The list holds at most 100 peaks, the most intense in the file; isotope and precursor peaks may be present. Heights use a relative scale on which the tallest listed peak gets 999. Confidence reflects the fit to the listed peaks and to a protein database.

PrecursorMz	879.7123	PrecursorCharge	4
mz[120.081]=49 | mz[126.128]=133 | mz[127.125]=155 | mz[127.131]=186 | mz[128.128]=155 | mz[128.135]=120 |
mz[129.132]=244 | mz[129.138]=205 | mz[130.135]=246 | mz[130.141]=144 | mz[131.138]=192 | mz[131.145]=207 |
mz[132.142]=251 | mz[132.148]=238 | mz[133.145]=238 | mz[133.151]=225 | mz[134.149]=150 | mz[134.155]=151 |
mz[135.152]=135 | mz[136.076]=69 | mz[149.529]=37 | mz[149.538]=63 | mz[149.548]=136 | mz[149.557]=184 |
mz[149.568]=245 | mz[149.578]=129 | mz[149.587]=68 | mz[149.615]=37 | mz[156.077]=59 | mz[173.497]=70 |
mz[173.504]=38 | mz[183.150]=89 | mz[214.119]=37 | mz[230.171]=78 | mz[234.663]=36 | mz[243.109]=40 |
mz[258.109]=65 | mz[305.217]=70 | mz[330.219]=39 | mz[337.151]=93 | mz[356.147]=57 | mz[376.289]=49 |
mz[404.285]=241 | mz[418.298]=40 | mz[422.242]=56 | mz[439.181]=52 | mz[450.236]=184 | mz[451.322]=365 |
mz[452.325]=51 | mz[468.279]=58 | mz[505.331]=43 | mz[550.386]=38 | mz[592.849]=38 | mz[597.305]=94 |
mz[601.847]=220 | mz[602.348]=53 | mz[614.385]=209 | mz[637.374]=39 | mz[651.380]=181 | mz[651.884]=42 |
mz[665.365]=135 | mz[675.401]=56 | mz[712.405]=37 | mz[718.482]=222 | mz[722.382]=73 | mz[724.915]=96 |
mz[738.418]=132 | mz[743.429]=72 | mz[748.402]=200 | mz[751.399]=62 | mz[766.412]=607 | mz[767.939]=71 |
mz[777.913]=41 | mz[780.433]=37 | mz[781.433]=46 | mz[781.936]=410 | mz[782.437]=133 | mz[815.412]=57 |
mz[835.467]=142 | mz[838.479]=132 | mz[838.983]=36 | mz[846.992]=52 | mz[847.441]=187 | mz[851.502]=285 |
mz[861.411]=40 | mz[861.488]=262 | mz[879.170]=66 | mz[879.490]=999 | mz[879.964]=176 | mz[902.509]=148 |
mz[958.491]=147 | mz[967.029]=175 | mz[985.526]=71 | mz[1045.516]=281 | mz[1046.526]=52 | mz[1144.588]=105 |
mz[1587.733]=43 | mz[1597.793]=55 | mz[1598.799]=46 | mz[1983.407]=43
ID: [+304.2071]-RLLGADSANVFNIQEPEETAANQEYK[+304.2071] (prob. 0.99)
Calculated monoisotopic mass: 3514.8189 Da; Error: +0.3 ppm; Explained intensity: 45%; Bonds covered: 11 of 25; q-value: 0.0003; Observed mass: 3514.820 Da
Assigned peaks:
120.081  immonium F
126.128  reporter ion
127.125  reporter ion
127.131  reporter ion
128.128  reporter ion
128.135  reporter ion
129.132  reporter ion
129.138  reporter ion
130.135  reporter ion
130.141  reporter ion
131.138  reporter ion
131.145  reporter ion
132.142  reporter ion
132.148  reporter ion
133.145  reporter ion
133.151  reporter ion
134.149  reporter ion
134.155  reporter ion
135.152  reporter ion
136.076  immonium Y
305.217  tag ion
356.147  internal-EPE
451.322  y1
452.325  y1+i
601.847  b9^2
602.348  b9^2+i
614.385  y2
651.380  b10^2
651.884  b10^2+i
724.915  b11^2
743.429  y3
781.936  b12^2
782.437  b12^2+i
838.479  b13^2
838.983  b13^2+i
902.509  b14^2
967.029  b15^2
985.526  y5

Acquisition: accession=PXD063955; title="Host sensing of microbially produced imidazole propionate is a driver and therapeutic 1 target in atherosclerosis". The origin of the sample is Mus musculus. Peptides were generated by digestion with trypsin. Spectra were acquired by HCD fragmentation; the instrument was Orbitrap Fusion.